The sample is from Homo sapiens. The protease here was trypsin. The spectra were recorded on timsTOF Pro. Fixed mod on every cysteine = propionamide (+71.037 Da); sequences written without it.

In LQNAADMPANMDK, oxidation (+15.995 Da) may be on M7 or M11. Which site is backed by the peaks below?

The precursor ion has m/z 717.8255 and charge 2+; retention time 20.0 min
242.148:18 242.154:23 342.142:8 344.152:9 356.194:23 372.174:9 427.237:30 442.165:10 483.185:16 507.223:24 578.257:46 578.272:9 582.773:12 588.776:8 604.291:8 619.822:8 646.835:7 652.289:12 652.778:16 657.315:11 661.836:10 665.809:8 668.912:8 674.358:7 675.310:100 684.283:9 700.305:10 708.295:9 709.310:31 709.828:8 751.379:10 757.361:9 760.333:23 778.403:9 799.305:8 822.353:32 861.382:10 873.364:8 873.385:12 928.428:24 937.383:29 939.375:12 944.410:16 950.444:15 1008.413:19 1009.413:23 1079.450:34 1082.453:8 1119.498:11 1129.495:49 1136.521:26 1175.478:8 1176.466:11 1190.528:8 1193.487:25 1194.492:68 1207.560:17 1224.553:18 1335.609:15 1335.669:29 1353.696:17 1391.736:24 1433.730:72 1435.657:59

y4 at 507.223, y5 at 578.257 and y6 at 675.310 can be matched with the modification on M7, but not with it on M11. The modification lies on M7, hence LQNAADM[Oxidation]PANMDK.

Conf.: near certain
Ions assigned:
y6 675.310
y11-CH4SO 1129.495
y5 578.257
y10 1079.450
y7 822.353
prec-NH3 2+ 709.310
b4 427.237
y8 937.383
y11 1193.487
y4 507.223
b9 928.428
b3 356.194
b7 760.333
y9 isotope 1009.413
y9 1008.413
b2 242.148
y12-NH3 2+ 652.778
y9-CH4SO 944.410
y6-H2O 657.315
y11-NH3 1176.466
y11-H2O 1175.478